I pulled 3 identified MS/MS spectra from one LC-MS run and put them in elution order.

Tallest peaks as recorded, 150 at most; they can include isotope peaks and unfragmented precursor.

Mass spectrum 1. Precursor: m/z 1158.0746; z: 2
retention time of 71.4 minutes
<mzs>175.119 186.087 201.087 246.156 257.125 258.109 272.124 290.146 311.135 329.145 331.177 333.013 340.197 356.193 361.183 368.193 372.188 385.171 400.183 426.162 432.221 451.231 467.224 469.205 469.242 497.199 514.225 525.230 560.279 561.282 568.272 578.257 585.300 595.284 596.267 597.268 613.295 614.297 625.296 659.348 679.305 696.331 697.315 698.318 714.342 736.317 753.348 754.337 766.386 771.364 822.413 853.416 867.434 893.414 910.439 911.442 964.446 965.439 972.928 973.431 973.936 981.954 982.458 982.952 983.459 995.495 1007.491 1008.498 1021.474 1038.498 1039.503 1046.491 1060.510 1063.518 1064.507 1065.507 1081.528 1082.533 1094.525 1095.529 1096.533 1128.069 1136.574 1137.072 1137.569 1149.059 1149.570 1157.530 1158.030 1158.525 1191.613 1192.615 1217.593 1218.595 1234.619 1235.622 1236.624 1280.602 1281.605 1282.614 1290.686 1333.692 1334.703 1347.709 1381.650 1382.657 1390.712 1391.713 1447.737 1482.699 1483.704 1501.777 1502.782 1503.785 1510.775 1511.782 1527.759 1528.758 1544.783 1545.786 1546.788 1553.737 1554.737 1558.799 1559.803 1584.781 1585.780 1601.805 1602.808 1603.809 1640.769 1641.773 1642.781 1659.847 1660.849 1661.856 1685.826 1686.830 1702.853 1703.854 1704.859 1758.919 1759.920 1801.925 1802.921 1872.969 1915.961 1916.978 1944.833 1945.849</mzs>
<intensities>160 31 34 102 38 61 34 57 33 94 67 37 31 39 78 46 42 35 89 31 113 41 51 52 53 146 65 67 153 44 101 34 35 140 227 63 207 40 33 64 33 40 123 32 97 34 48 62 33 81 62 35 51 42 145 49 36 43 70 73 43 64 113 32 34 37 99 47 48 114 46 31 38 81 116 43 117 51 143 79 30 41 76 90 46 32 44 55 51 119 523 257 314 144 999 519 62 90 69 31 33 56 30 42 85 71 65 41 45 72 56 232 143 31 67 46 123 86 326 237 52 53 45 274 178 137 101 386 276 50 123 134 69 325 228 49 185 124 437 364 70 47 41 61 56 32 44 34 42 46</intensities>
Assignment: GAEAANVTGPGGVPVQGSK[Carbamyl]YAADR (prob. 90%)
Mods: carbamylation on K19 | Explained intensity: 60% | Protein match: Y-box-binding protein 1 (YBX1, P67809)
Peak annotations:
175.119,y1
186.087,int AN
201.087,int AE
257.125,int AAN
258.109,b3
272.124,int AEA
290.146,y2
311.135,b4-H2O
329.145,b4
356.193,int AANV
361.183,y3
372.188,a5
400.183,b5
432.221,y4
469.242,int PVQGS
497.199,b6-NH3
514.225,b6
578.257,y5-NH3
585.300,a7
595.284,y5
596.267,b7-NH3
597.268,b7-NH3 isotope
613.295,b7
614.297,b7 isotope
696.331,b8-H2O
697.315,b8-NH3
698.318,b8-NH3 isotope
714.342,b8
753.348,b9-H2O
754.337,b9-NH3
766.386,y6
771.364,b9
853.416,y7
893.414,y8-NH3
910.439,y8
911.442,y8 isotope
964.446,b12-H2O
965.439,b12-NH3
982.458,b12
983.459,b12 isotope
1021.474,y9-NH3
1038.498,y9
1039.503,y9 isotope
1063.518,b13-H2O
1064.507,b13-NH3
1065.507,b13-NH3 isotope
1081.528,b13
1082.533,b13 isotope
1149.059,precursor-H2O^2
1149.570,precursor-H2O^2 isotope
1217.593,y11-NH3
1218.595,y11-NH3 isotope
1234.619,y11
1235.622,y11 isotope
1236.624,y11 2nd isotope
1333.692,y12
1334.703,y12 isotope
1390.712,y13
1391.713,y13 isotope
1447.737,y14
1527.759,y15-NH3
1528.758,y15-NH3 isotope
1544.783,y15
1545.786,y15 isotope
1546.788,y15 2nd isotope
1584.781,y16-NH3
1585.780,y16-NH3 isotope
1601.805,y16
1602.808,y16 isotope
1603.809,y16 2nd isotope
1685.826,y17-NH3
1686.830,y17-NH3 isotope
1702.853,y17
1703.854,y17 isotope
1704.859,y17 2nd isotope
1801.925,y18
1802.921,y18 isotope
1915.961,y19
1916.978,y19 isotope

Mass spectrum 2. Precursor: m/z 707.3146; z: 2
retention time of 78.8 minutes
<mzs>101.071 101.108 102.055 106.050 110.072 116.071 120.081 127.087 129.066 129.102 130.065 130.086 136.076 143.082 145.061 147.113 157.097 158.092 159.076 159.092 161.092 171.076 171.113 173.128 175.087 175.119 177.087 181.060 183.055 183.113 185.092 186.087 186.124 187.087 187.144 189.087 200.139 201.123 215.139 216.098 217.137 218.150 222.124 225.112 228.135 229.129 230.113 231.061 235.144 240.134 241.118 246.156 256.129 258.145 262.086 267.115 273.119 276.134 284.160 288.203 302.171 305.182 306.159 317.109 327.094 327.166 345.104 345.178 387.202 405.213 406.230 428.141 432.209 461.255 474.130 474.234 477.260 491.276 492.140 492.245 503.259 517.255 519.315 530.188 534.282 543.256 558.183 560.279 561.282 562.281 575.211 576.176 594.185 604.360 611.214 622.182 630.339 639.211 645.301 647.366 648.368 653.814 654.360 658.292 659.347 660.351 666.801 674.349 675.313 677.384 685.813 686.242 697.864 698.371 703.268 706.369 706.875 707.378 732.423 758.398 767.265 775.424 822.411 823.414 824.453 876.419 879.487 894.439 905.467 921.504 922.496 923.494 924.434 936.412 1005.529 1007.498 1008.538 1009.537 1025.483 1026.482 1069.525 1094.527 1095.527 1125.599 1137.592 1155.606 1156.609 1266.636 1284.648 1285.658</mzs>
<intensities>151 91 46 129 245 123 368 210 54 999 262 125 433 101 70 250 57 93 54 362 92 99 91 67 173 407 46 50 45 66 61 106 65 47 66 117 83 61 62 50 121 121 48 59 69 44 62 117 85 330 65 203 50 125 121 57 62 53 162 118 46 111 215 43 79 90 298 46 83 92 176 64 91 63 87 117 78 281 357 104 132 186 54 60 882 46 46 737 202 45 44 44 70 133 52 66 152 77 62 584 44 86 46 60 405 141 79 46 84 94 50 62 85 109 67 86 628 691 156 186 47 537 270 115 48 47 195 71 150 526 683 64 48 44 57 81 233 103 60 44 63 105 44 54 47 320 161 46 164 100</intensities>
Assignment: DDNM[Oxidation]FQIGK[Carbamyl]MR (prob. 90%)
Mods: oxidation on M4 and carbamylation on K9 | Explained intensity: 29% | Protein match: Activated RNA polymerase II transcriptional coactivator p15 (SUB1, P53999)
Peak annotations:
101.071,imm Q
120.081,imm F
158.092,y1-NH3
175.119,y1
231.061,b2
306.159,y2
317.109,a3
327.094,b3-H2O
345.104,b3
428.141,b4-CH4SO
474.130,b4-H2O
477.260,y3
492.140,b4
517.255,y4-NH3
534.282,y4
575.211,b5-CH4SO
611.214,a5
622.182,b5-NH3
630.339,y5-NH3
639.211,b5
647.366,y5
648.368,y5 isotope
675.313,precursor-CH4SO^2
703.268,b6-CH4SO
758.398,y6-NH3
767.265,b6
775.424,y6
905.467,y7-NH3
922.496,y7
923.494,y7 isotope
1005.529,y8-CH4SO
1069.525,y8

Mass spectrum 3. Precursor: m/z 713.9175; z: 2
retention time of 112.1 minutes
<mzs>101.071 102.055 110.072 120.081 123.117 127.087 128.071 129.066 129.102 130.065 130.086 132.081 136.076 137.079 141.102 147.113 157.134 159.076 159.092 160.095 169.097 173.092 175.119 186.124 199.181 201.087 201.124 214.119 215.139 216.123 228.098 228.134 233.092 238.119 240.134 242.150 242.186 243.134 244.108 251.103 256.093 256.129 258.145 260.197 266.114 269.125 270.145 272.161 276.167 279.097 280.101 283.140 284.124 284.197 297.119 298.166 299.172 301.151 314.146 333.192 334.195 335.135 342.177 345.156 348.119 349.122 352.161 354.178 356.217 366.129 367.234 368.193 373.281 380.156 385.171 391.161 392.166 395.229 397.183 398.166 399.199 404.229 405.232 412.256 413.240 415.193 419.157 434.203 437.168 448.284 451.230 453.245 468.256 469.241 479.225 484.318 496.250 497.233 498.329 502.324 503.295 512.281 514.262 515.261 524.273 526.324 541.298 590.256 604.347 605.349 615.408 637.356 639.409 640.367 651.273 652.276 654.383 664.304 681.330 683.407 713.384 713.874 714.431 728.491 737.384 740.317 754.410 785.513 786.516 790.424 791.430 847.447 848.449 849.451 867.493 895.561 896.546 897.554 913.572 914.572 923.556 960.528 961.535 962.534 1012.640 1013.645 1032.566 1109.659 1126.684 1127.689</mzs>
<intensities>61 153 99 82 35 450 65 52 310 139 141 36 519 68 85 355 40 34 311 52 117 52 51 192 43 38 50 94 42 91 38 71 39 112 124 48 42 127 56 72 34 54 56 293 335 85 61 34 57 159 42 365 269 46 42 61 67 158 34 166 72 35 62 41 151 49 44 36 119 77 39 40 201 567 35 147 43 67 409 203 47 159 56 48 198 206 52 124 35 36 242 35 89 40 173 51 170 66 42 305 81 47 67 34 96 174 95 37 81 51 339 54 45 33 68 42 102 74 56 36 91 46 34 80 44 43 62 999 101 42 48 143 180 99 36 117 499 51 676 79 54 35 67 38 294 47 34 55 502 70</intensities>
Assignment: EK[Carbamyl]NVQGIIEILK (prob. 90%)
Mods: carbamylation on K2 | Explained intensity: 50% | Protein match: Leucine-rich PPR motif-containing protein, mitochondrial (LRPPRC, P42704)
Peak annotations:
101.071,imm Q
102.055,a1
129.102,y1-H2O
130.086,y1-NH3
147.113,y1
186.124,int NV-CO
214.119,int NV
215.139,int IE-CO
228.134,int VQ
242.186,y2-H2O
243.134,int IE
260.197,y2
283.140,b2-H2O
284.124,b2-NH3
284.197,int GII
299.172,int QGI
301.151,b2
342.177,int NVQ
356.217,int IIE
373.281,y3
397.183,b3-H2O
398.166,b3-NH3
399.199,int NVQG
412.256,int QGII
413.240,int GIIE
415.193,b3
448.284,y8-H2O^2
484.318,y4-H2O
496.250,b4-H2O
497.233,b4-NH3
502.324,y4
514.262,b4
515.261,b4 isotope
615.408,y5
681.330,b6-H2O
728.491,y6
785.513,y7
786.516,y7 isotope
895.561,y8-H2O
896.546,y8-NH3
897.554,y8-NH3 isotope
913.572,y8
914.572,y8 isotope
1012.640,y9
1013.645,y9 isotope
1109.659,y10-NH3
1126.684,y10
1127.689,y10 isotope

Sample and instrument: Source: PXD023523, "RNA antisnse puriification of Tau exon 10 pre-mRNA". Sample origin: Homo sapiens. Recorded for this sample: strain: SH-SY5Y; material: cells; genotype: stably expressing Tau minigene; treatment: GAPDH mRNA probe pull-down (control); extract: RNA antisense purification after UV crosslinking. Protease used: trypsin. Mass spectrometer: Q Exactive HF. Fragmentation method: HCD.